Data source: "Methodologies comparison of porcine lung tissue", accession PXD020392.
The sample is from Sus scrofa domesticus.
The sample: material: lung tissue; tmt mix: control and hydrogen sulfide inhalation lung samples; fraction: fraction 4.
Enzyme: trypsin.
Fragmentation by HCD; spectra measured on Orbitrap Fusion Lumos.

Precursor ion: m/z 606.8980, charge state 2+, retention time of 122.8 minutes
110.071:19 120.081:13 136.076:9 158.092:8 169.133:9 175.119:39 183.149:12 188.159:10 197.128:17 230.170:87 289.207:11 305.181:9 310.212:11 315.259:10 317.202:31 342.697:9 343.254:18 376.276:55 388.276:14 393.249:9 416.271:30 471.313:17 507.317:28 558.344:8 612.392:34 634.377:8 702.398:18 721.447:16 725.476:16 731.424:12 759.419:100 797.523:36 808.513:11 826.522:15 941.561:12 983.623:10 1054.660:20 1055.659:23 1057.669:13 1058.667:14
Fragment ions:
* 158.092 = y1-NH3
* 175.119 = y1
* 230.170 = whole tag
* 289.207 = a1
* 310.212 = PVL internal
* 317.202 = b1
* 388.276 = a2
* 416.271 = b2
* 612.392 = b4
* 725.476 = b5
* 797.523 = y7
* 808.513 = b6-H2O
* 826.522 = b6
Top hit: (+229.16)-SVPVLTLVR
ID confidence: 0.99
Modified residues: a TMT 6/10/11-plex tag on the N-terminus | Calculated monoisotopic mass: 1211.7804 Da | Matched intensity: 41% | Backbone bonds with an ion: 6 of 8 | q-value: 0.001 | Measured neutral mass: 1211.781 Da